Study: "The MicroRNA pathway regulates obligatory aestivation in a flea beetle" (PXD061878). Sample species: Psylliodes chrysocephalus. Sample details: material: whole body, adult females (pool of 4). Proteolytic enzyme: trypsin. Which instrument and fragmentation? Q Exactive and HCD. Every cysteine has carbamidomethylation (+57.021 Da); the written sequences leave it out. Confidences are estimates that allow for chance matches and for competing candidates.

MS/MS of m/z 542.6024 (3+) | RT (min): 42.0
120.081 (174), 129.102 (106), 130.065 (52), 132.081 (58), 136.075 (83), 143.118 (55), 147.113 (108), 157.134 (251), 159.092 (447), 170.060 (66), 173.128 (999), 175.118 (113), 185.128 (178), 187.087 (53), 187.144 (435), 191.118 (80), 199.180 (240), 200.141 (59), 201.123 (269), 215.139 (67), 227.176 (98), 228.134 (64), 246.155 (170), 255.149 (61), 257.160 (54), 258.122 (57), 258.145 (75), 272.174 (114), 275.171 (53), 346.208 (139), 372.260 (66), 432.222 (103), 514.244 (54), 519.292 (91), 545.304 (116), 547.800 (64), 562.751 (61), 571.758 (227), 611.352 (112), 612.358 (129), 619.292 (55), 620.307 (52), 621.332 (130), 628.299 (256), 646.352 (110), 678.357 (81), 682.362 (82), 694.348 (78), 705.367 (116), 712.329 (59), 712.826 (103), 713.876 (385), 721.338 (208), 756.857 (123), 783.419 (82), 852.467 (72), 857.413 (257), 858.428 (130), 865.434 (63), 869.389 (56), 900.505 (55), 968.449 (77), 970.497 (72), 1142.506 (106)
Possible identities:
1. LAWLDEDHTIGEAR, probability 99%
Theoretical neutral mass: 1624.7845 Da
Backbone bonds with an ion: 10 of 13
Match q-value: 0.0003
Protein: Aminopeptidase (PSYICH_LOCUS6241, A0A9P0CUU5)
Residues: 766-779
Organism: Psylliodes chrysocephalus
Neutral mass: 1624.785 Da
Fragment matches: 157.134 = a2 | 159.092 = imm W | 175.118 = y1 | 185.128 = b2 | 246.155 = y2 | 432.222 = y4 | 514.244 = y9²⁺ | 545.304 = y5 | 562.751 = y10-H2O²⁺ | 571.758 = y10²⁺ | 619.292 = y11-H2O²⁺ | 628.299 = y11²⁺ | 646.352 = y6 | 712.329 = y12-H2O²⁺ | 712.826 = y12-NH3²⁺ | 721.338 = y12²⁺ | 756.857 = y13²⁺ | 1142.506 = y10